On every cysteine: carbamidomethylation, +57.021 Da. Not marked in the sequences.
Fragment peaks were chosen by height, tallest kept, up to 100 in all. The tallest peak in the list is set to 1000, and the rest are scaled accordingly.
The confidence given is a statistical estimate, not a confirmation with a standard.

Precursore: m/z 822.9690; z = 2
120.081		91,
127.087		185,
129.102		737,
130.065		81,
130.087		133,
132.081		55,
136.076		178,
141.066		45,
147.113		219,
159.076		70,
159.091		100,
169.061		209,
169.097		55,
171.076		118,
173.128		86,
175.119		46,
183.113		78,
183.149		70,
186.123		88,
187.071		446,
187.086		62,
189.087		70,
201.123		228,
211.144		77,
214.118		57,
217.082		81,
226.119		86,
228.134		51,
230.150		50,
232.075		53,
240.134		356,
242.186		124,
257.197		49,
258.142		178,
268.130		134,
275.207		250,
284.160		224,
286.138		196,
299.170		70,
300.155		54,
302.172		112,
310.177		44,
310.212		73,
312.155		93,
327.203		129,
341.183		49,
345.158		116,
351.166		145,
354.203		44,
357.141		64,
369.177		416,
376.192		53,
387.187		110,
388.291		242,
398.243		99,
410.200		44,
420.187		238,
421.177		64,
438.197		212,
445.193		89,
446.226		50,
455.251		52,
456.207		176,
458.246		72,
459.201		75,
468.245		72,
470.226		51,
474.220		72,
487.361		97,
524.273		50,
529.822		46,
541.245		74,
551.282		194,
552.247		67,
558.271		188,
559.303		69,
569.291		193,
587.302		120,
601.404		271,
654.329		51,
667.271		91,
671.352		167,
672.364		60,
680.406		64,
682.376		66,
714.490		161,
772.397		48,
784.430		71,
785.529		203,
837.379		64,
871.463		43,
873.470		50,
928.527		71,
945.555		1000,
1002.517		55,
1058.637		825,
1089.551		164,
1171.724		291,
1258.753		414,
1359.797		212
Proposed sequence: EGVTSLICAINVLKK (0.99)
Mods: only the fixed ones
Calculated monoisotopic mass: 1643.9280 Da
Explained intensity: 68%
Backbone bonds with an ion: 13 of 14
Measured neutral mass: 1643.923 Da
Residues the ladder does not order: E1-G2
Peak annotations: {"y(1)-H2O": 129.102, "y(1)-NH3": 130.087, "y(1)": 147.113, "a(2)": 159.076, "b(2)-H2O": 169.061, "internal-TS-H2O": 171.076, "internal-VT-CO": 173.128, "internal-VT-H2O": 183.113, "internal-NV-CO": 186.123, "b(2)": 187.071, "internal-TS": 189.087, "internal-VT": 201.123, "internal-NV": 214.118, "internal-IN": 228.134, "internal-CA": 232.075, "internal-LK": 242.186, "y(2)-H2O": 257.197, "a(3)": 258.142, "b(3)-H2O": 268.130, "y(2)": 275.207, "internal-TSL-H2O": 284.160, "b(3)": 286.138, "internal-AIN": 299.170, "internal-TSL": 302.172, "internal-INV": 327.203, "internal-ICA": 345.158, "b(4)-H2O": 369.177, "b(4)": 387.187, "y(3)": 388.291, "internal-AINV": 398.243, "a(5)": 446.226, "b(5)-H2O": 456.207, "internal-LICA": 458.246, "internal-CAIN": 459.201, "b(5)": 474.220, "y(4)": 487.361, "y(9)²⁺": 529.822, "b(6)-H2O": 569.291, "b(6)": 587.302, "y(5)": 601.404, "y(12)²⁺": 680.406, "b(7)-H2O": 682.376, "y(6)": 714.490, "y(7)": 785.529, "y(8)-NH3": 928.527, "y(8)": 945.555, "y(9)": 1058.637, "y(10)": 1171.724, "y(11)": 1258.753, "y(12)": 1359.797}

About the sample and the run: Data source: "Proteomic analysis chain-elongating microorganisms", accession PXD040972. Sample details: organism: Clostridium kluyveri-dominated enrichment culture; material: cell pellet; medium: mineral medium. The digest was prepared with trypsin. Data were collected with HCD fragmentation on Q Exactive.